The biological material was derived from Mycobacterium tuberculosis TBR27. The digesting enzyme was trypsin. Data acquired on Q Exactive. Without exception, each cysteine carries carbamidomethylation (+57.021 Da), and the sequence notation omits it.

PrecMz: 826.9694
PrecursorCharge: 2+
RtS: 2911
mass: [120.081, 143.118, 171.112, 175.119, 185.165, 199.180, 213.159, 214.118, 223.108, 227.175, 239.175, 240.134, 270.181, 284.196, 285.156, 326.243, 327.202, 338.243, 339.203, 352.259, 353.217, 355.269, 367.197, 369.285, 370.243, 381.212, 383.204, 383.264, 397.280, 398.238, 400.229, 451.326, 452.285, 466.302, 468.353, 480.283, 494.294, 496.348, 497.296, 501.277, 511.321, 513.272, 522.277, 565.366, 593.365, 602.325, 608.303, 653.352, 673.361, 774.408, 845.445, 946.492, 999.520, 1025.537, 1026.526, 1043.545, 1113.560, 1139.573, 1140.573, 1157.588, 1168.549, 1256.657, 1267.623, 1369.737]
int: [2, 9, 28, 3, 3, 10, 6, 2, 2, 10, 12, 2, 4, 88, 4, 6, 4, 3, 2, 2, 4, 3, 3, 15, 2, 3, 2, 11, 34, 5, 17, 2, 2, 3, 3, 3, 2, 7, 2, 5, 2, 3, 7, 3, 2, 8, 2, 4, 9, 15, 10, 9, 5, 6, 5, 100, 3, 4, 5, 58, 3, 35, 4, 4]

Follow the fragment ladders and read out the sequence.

In neutral form, the 2+ precursor at m/z 826.9694 has a mass of 1651.924 Da.

y ions, from the C-terminus, starting at water plus a proton (19.018):
y1 175.119: +156.101 = R
y? 400.229: +225.110 = a gap that fits P + Q (order open)
y? 501.277: +101.048 = T
y? 602.325: +101.048 = T
y? 673.361: +71.036 = A
y? 774.408: +101.047 = T
y? 845.445: +71.037 = A
y? 946.492: +101.047 = T
y? 1043.545: +97.053 = P
y? 1157.588: +114.043 = N
y? 1256.657: +99.069 = V
y? 1369.737: +113.080 = L/I
What is left from the last y ion to MH+: 283.19 = a gap, left open

Beginning at a proton (1.007), read the b ions from the N-terminus:
b2 171.112: +170.105 = a gap that fits A + V, or G + L/I (order open)
b3 284.196: +113.084 = L/I
b4 397.280: +113.084 = L/I
b5 496.348: +99.068 = V

Putting the steps together: [gap 170.105]LLVNPTATATT[gap 225.110]R. This is not a full sequence. Leu and Ile weigh the same, so both are written L.

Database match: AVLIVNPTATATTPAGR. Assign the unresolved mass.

AV accounts for the 170.105 gap (calc. 170.106).
PAG accounts for the 225.110 gap (calc. 225.111).
Total: 1651.926 Da calculated, 1651.924 Da from the precursor.

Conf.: near certain
Matched peaks:
  1043.545 y11
  284.196 b3
  1157.588 y12
  1256.657 y13
  397.280 b4
  171.112 b2
  400.229 y4
  369.285 a4
  774.408 y8
  227.175 int. LI
  199.180 int. LI-CO
  845.445 y9
  673.361 y7
  143.118 a2
  946.492 y10
  602.325 y6
  522.277 y11^2
  496.348 b5
  326.243 int. VLI
  213.159 int. VL
  1025.537 y11-H2O
  501.277 y5
  1026.526 y11-NH3
  1140.573 y12-H2O+i
  1139.573 y12-H2O
  327.202 int. IVN
  1369.737 y14
  185.165 int. VL-CO
  175.119 y1
  513.272 y11-H2O^2
  468.353 a5
  214.118 int. VN
  383.204 y4-NH3
  593.365 b6-NH3